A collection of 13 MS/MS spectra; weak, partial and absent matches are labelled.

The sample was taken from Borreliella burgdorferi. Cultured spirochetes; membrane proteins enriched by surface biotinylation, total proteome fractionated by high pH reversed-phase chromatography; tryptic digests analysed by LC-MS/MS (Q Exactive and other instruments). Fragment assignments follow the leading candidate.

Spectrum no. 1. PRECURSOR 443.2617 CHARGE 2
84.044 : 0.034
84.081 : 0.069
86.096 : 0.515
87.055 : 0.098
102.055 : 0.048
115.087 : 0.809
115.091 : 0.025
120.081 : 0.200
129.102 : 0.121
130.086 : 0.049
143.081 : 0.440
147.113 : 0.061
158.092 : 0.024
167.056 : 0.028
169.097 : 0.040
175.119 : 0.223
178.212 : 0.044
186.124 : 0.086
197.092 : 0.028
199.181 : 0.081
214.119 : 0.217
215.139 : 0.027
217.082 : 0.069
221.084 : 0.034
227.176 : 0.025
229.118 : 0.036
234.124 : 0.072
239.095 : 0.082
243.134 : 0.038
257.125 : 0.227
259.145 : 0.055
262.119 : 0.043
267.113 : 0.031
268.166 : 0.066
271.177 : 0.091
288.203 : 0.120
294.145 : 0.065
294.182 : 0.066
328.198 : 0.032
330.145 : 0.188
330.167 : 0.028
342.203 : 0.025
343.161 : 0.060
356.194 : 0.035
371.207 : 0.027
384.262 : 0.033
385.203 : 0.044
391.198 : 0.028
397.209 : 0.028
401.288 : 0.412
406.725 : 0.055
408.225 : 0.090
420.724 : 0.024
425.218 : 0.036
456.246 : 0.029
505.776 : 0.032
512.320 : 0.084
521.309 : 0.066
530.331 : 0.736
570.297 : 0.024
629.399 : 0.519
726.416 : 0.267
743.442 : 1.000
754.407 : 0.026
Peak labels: 175.119 -> y1, 288.203 -> y2, 401.288 -> y3, 530.331 -> y4, 629.399 -> y5, 743.442 -> y6, 158.092 -> y1-NH3, 271.177 -> y2-NH3, 384.262 -> y3-NH3, 512.320 -> y4-H2O, 726.416 -> y6-NH3, 186.124 -> internal-NV-CO, 199.181 -> internal-IL-CO, 214.119 -> internal-NV, 215.139 -> internal-EI-CO, 227.176 -> internal-IL, 229.118 -> internal-VE, 243.134 -> internal-EI, 342.203 -> internal-VEI, 343.161 -> internal-NVE, 456.246 -> internal-NVEI, 84.044 -> Imm-E-H2O, 86.096 -> Imm-L/I, 87.055 -> Imm-N, 102.055 -> Imm-E
Potential peptides:
1. [Acetyl]-VNVEILR with an M+1 precursor (prob. 0.90)
Modifications: acetylation on the N-terminus | Molecular formula: C39H69N11O12 | Calculated mass: 883.5127 Da | Matched intensity: 58% | Observed mass: 884.509 Da (M+1 peak)

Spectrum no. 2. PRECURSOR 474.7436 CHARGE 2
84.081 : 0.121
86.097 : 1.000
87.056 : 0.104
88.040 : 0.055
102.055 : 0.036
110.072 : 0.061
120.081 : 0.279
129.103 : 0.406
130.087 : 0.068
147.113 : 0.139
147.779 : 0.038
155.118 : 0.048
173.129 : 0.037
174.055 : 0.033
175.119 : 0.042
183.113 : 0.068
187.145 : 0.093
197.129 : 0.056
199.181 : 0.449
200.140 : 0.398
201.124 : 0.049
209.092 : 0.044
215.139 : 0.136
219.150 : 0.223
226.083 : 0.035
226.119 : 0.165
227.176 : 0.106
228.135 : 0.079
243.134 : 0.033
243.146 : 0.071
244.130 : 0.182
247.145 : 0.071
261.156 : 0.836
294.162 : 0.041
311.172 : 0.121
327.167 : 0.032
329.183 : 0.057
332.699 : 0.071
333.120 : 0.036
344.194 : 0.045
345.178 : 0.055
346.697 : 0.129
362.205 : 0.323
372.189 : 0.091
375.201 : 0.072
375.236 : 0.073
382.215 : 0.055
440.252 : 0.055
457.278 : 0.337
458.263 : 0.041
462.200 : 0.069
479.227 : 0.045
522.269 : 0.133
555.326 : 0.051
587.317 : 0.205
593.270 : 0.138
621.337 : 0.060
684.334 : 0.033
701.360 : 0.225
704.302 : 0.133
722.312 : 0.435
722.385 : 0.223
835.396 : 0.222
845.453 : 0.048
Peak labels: none made
Potential peptides: not identified
Observed mass: 947.473 Da

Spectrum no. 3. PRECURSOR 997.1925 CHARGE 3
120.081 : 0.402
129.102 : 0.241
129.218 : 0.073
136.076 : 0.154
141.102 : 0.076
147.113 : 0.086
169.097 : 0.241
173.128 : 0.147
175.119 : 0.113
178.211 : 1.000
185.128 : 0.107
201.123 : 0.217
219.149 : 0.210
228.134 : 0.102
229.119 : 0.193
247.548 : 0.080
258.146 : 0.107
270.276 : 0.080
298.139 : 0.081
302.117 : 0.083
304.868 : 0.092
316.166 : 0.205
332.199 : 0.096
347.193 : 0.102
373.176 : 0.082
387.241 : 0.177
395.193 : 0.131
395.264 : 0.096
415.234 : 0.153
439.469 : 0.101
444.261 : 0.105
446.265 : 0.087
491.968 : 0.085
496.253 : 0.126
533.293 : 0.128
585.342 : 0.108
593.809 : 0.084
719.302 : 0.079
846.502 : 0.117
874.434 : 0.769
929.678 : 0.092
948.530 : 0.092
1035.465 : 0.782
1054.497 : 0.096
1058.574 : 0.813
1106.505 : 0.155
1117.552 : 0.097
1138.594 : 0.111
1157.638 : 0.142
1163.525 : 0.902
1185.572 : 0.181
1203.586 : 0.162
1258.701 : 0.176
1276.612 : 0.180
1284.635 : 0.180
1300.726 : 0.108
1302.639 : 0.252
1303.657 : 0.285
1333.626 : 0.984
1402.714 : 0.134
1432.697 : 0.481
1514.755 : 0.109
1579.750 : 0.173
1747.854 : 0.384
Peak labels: none made
Potential peptides: not identified
Observed mass: 2988.556 Da

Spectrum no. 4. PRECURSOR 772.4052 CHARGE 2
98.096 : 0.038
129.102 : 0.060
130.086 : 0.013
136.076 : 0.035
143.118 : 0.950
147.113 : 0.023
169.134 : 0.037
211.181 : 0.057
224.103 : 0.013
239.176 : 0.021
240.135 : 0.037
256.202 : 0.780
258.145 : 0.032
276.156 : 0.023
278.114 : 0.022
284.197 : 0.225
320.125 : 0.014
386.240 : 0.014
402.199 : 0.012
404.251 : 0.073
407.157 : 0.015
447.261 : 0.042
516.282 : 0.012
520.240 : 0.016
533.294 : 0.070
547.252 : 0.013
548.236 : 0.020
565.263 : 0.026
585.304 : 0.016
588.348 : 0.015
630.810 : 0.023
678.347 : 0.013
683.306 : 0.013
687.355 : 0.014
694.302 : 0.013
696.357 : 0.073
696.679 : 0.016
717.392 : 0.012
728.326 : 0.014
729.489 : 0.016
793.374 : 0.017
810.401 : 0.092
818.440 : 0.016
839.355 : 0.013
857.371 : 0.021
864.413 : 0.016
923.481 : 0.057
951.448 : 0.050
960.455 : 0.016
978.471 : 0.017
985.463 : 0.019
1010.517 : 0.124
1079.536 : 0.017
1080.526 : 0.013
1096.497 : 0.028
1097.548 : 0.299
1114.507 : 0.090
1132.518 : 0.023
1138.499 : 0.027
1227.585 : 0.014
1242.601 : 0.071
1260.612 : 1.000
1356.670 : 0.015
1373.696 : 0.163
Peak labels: none made
Potential peptides: none found
Observed mass: 1542.796 Da

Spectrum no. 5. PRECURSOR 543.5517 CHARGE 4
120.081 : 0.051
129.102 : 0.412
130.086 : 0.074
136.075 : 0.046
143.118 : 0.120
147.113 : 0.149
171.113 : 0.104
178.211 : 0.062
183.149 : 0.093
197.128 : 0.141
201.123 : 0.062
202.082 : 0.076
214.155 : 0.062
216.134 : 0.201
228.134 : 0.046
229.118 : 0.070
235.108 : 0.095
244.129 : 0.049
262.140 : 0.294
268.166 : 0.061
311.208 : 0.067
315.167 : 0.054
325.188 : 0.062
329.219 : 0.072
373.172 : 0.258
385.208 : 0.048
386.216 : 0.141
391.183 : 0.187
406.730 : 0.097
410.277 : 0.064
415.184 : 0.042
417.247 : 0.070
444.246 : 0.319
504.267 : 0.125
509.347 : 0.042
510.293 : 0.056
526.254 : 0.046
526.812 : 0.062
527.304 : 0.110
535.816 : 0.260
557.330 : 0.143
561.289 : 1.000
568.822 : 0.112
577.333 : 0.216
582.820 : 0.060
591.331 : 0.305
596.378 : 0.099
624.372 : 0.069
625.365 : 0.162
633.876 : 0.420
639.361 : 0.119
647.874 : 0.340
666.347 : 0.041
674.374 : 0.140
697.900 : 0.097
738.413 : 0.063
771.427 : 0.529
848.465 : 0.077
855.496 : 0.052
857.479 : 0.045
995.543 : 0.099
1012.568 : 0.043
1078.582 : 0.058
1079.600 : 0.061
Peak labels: none made
Potential peptides: no peptide assigned
Observed mass: 2170.178 Da

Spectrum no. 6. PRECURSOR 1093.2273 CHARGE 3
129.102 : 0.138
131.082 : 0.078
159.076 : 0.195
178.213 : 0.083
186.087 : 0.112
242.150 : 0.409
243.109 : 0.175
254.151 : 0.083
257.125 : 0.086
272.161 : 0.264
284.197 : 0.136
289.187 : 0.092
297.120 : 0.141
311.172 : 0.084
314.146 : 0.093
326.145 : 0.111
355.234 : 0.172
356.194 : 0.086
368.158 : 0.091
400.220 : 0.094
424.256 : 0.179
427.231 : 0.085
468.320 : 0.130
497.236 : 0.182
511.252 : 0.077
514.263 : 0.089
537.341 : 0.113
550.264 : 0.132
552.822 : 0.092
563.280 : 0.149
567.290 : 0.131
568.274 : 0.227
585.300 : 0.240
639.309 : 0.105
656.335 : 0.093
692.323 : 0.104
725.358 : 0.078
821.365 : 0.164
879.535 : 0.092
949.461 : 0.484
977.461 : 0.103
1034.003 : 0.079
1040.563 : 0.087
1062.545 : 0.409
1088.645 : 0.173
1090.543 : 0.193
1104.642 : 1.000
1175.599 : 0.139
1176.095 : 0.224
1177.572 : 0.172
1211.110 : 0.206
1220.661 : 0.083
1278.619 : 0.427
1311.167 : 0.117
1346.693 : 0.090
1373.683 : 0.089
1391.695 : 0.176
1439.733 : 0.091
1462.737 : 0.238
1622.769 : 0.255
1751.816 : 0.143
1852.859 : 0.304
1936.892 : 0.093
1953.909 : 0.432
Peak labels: 563.280 -> y6, 692.323 -> y7, 821.365 -> y8, 949.461 -> y9, 1062.545 -> y10, 1177.572 -> y11, 1278.619 -> y12, 1391.695 -> y13, 1462.737 -> y14, 1622.769 -> y15, 1751.816 -> y16, 1852.859 -> y17, 1953.909 -> y18, 977.461 -> y18 2+, 1034.003 -> y19 2+, 1090.543 -> y20 2+, 1175.599 -> y22 2+, 1211.110 -> y23 2+, 1311.167 -> y25 2+, 1346.693 -> y26 2+, 159.076 -> b2, 272.161 -> b3, 400.220 -> b4, 514.263 -> b5, 585.300 -> b6, 656.335 -> b7, 1373.683 -> y13-H2O, 1936.892 -> y18-NH3, 254.151 -> b3-H2O, 497.236 -> b5-NH3, 567.290 -> b6-H2O, 568.274 -> b6-NH3, 639.309 -> b7-NH3, 725.358 -> b8-H2O, 131.082 -> a2, 186.087 -> internal-NA, 242.150 -> internal-LQ, 243.109 -> internal-QN, 257.125 -> internal-NAA, 284.197 -> internal-GLL, 314.146 -> internal-QNA, 355.234 -> internal-IAGL, 356.194 -> internal-LQN, 427.231 -> internal-ALQN, 1176.095 -> y22 2+ iso1
Potential peptides:
1. SALQNAASIAGLLLTTEC[Carbamidomethyl]AITDIKEEKNTSGG with an M+1 precursor (prob. 0.99)
Modifications: carbamidomethylation on C18 | Molecular formula: C137H234N38O52S | Calculated mass: 3275.6555 Da | Matched intensity: 73% | Observed mass: 3276.660 Da (M+1 peak)

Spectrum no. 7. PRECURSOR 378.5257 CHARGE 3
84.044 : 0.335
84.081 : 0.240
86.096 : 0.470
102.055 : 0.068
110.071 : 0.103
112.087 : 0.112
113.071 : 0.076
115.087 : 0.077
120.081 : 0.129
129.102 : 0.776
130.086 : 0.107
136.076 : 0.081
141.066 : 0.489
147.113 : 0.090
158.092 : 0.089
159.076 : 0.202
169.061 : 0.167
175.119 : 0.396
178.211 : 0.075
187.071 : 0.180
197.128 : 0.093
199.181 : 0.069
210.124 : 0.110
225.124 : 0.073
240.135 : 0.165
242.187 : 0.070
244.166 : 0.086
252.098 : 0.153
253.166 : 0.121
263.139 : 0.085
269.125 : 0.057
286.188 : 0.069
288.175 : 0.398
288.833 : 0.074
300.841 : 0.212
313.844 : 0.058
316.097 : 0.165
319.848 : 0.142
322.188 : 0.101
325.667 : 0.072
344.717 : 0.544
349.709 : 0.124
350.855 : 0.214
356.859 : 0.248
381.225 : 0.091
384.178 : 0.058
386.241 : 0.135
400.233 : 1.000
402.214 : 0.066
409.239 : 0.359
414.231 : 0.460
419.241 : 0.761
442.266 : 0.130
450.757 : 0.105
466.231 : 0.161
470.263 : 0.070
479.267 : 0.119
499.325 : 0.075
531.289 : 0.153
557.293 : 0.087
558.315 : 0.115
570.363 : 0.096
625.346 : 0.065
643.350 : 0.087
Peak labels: 175.119 -> y1, 322.188 -> y2, 419.241 -> y3, 210.124 -> y3 2+, 288.175 -> y4 2+, 344.717 -> y5 2+, 409.239 -> y6 2+, 169.061 -> b2, 316.097 -> b3, 158.092 -> y1-NH3, 402.214 -> y3-NH3, 558.315 -> y4-NH3, 400.233 -> y6-H2O 2+, 252.098 -> b3-CH4SO, 84.044 -> a1, 141.066 -> a2, 356.859 -> parent-CH4SO 3+, 86.096 -> Imm-L/I, 102.055 -> Imm-E, 112.087 -> Imm-R-NH3, 120.081 -> Imm-F
Potential peptides:
1. [Glu->pyro-Glu]-EGM[Oxidation]ELRPFR with an M+1 precursor (prob. 0.99)
Modifications: cyclisation to pyroglutamate on the N-terminus and oxidation on M3 | Molecular formula: C49H77N15O14S | Calculated mass: 1131.5495 Da | Matched intensity: 52% | Observed mass: 1132.555 Da (M+1 peak)

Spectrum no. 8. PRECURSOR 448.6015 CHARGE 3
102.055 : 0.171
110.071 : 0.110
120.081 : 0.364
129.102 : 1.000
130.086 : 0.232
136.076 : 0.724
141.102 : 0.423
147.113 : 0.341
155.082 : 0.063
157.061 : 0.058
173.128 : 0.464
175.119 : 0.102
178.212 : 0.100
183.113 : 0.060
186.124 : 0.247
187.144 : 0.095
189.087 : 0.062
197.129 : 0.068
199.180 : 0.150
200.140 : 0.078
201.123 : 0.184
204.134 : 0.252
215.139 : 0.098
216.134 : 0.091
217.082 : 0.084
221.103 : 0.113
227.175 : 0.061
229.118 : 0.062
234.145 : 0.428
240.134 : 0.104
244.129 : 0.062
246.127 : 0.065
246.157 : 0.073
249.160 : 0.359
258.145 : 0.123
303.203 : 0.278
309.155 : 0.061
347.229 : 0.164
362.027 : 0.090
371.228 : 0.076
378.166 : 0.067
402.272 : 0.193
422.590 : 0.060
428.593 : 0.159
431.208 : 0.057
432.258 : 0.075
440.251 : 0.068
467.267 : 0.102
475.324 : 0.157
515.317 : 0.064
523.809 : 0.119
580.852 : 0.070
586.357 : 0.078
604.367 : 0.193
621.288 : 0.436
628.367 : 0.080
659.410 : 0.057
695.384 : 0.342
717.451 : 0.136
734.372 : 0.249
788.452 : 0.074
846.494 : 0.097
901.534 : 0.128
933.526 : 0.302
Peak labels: none made
Potential peptides: not identified
Observed mass: 1342.783 Da

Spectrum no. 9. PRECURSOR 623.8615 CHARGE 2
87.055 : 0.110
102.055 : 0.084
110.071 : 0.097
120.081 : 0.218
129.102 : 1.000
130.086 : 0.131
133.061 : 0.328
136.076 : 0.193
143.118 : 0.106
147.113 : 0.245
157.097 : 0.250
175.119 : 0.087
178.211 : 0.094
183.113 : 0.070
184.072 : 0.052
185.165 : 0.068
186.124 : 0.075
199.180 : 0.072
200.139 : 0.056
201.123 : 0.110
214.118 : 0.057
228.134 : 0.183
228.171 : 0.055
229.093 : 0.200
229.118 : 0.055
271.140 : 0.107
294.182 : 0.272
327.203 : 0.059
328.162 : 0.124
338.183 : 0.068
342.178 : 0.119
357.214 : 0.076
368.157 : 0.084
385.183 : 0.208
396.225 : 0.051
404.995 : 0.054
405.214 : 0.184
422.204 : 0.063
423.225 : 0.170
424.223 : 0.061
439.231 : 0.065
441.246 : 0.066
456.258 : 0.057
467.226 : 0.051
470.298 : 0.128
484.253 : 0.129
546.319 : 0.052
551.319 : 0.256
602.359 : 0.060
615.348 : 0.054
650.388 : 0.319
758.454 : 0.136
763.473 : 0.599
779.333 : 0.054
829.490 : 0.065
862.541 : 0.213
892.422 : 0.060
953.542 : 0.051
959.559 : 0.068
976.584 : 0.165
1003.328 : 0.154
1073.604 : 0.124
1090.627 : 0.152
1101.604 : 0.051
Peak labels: 147.113 -> y1, 294.182 -> y2, 423.225 -> y3, 551.319 -> y4, 650.388 -> y5, 763.473 -> y6, 862.541 -> y7, 976.584 -> y8, 129.102 -> y1-H2O, 130.086 -> y1-NH3, 405.214 -> y3-H2O, 959.559 -> y8-NH3, 1073.604 -> y9-H2O, 615.348 -> parent-NH3 2+, 186.124 -> internal-NV-CO, 214.118 -> internal-NV, 228.171 -> internal-VK, 327.203 -> internal-NVI, 357.214 -> internal-VKE, 470.298 -> internal-IVKE, 87.055 -> Imm-N, 102.055 -> Imm-E, 120.081 -> Imm-F, 424.223 -> y3 iso1
Potential peptides:
1. [Acetyl]-LN[Deamidated]NVIVKEFK (prob. 0.80)
2. [Acetyl]-LNNVIVKEFK with an M+1 precursor (prob. 0.05)
The 1 Da shift has two readings: isotope or deamidation.
Observed mass: 1245.708 Da

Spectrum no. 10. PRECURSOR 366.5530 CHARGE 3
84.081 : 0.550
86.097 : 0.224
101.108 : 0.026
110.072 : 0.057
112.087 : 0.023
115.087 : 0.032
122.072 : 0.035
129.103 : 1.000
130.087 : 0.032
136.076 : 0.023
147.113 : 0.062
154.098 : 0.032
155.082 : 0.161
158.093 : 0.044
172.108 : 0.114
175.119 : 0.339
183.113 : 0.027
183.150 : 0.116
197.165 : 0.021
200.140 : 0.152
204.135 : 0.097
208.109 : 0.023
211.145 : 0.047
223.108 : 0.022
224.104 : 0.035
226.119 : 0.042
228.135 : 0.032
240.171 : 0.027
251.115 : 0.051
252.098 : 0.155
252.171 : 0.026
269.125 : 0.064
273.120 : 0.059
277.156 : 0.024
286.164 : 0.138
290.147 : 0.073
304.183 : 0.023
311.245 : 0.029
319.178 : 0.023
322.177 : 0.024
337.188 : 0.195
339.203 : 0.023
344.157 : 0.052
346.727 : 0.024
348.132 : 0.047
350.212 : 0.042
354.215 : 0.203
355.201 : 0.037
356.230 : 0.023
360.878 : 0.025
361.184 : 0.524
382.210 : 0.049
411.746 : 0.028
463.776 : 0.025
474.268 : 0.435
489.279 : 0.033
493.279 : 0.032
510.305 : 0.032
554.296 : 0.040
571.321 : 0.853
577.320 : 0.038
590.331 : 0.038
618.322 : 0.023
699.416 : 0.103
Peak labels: 175.119 -> y1, 290.147 -> y2, 361.184 -> y3, 474.268 -> y4, 571.321 -> y5, 286.164 -> y5 2+, 699.416 -> y6, 350.212 -> y6 2+, 463.776 -> y8 2+, 158.093 -> y1-NH3, 273.120 -> y2-NH3, 344.157 -> y3-NH3, 554.296 -> y5-NH3, 277.156 -> y5-H2O 2+, 183.150 -> internal-PL-CO, 200.140 -> internal-NI-CO, 211.145 -> internal-PL, 228.135 -> internal-NI, 356.230 -> internal-NIK, 84.081 -> Imm-K-NH3, 86.097 -> Imm-L/I, 101.108 -> Imm-K, 112.087 -> Imm-R-NH3
Potential peptides:
1. [Acetyl]-KNIKPLADR with an M+1 precursor (prob. 0.55)
2. [Acetyl]-KN[Deamidated]IKPLADR (prob. 0.30)
The 1 Da shift has two readings: isotope or deamidation.
Observed mass: 1096.637 Da (M+1 peak)

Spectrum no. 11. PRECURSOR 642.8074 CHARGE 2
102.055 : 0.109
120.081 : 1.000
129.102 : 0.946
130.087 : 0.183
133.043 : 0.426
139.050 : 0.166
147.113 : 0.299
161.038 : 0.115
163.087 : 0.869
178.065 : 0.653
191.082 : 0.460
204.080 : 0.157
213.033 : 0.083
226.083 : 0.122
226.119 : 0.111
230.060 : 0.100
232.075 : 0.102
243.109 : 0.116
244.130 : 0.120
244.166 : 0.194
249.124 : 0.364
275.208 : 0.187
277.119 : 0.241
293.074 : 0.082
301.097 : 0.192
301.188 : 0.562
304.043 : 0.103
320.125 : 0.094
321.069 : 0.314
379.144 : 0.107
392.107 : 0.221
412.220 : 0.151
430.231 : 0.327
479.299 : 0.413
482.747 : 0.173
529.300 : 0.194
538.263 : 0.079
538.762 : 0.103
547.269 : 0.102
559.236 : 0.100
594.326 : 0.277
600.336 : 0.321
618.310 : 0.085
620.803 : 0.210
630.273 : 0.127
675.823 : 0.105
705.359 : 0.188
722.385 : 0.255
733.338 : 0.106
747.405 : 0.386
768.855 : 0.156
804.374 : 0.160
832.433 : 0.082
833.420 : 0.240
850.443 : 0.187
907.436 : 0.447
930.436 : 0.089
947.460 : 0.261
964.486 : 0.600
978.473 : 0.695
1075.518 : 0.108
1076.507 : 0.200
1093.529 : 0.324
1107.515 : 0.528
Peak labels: 147.113 -> y1, 275.208 -> y2, 479.299 -> y4, 594.326 -> y5, 722.385 -> y6, 850.443 -> y7, 964.486 -> y8, 482.747 -> y8 2+, 1093.529 -> y9, 547.269 -> y9 2+, 129.102 -> y1-H2O, 130.087 -> y1-NH3, 705.359 -> y6-NH3, 832.433 -> y7-H2O, 833.420 -> y7-NH3, 947.460 -> y8-NH3, 1075.518 -> y9-H2O, 1076.507 -> y9-NH3, 538.263 -> y9-H2O 2+, 320.125 -> internal-DGF, 102.055 -> Imm-E, 120.081 -> Imm-F, 538.762 -> y9-H2O 2+ iso1
Potential peptides:
1. [Acetyl]-FENQQDGFKK with an M+2 precursor (prob. 0.99)
Modifications: acetylation on the N-terminus | Molecular formula: C57H83N15O19 | Calculated mass: 1281.5990 Da | Matched intensity: 39% | Observed mass: 1283.600 Da (M+2 peak)

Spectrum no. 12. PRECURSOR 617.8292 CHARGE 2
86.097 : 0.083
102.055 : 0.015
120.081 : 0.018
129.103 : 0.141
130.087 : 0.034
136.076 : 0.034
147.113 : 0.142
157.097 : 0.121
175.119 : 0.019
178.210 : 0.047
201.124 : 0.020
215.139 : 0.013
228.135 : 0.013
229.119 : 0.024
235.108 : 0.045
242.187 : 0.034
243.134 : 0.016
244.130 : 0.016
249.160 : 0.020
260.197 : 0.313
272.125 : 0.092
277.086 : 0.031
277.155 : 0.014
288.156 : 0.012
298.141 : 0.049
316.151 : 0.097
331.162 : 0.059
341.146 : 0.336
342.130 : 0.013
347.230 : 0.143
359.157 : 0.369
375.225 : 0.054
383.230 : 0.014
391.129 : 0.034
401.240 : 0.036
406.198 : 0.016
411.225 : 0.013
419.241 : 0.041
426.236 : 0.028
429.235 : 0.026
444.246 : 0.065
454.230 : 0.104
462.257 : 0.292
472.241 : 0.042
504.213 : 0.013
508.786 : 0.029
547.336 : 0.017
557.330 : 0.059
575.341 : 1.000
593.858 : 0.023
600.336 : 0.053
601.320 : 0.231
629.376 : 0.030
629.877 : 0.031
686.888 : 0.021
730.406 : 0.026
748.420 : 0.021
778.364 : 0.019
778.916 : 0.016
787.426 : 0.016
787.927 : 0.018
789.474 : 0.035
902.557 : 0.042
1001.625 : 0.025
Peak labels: none made
Potential peptides: unassigned
Observed mass: 1233.644 Da

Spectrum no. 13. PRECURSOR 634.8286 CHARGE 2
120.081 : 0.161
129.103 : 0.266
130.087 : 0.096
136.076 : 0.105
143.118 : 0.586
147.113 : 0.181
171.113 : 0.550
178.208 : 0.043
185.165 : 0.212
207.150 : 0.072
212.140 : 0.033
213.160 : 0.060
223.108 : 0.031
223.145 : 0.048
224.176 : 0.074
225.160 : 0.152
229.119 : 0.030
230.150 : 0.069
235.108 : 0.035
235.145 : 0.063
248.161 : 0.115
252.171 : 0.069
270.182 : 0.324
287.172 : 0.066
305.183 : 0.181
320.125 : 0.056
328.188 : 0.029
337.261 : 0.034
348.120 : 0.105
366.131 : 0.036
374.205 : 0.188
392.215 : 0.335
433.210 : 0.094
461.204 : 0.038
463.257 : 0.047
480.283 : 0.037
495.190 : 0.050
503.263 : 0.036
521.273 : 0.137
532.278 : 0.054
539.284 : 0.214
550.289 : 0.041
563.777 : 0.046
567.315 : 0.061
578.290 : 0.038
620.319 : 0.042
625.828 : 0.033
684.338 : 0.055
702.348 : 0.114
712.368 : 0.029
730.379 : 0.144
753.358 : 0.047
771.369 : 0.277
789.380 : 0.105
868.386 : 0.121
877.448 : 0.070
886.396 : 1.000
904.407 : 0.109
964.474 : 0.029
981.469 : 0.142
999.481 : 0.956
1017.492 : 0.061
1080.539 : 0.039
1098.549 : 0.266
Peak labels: 147.113 -> y1, 248.161 -> y2, 305.183 -> y3, 392.215 -> y4, 886.396 -> y8, 877.448 -> b7, 964.474 -> b8, 129.103 -> y1-H2O, 130.087 -> y1-NH3, 230.150 -> y2-H2O, 287.172 -> y3-H2O, 374.205 -> y4-H2O, 868.386 -> y8-H2O, 567.315 -> b5-H3PO4, 625.828 -> parent-H2O 2+, 328.188 -> internal-N[Deamidated]LV, 495.190 -> internal-VS[Phospho]N[Deamidated]L
Potential peptides:
1. [Acetyl]-LKVS[Phospho]N[Deamidated]LVSGTK (prob. 0.85)
2. [Acetyl]-LKVSN[Deamidated]LVS[Phospho]GTK (prob. 0.15)
Positional isomers that this scan does not fully resolve.
Modifications: acetylation on the N-terminus, phosphorylation on S4 and deamidation on N5 | Molecular formula: C52H94N13O21P | Calculated mass: 1267.6425 Da | Matched intensity: 32% | Observed mass: 1267.643 Da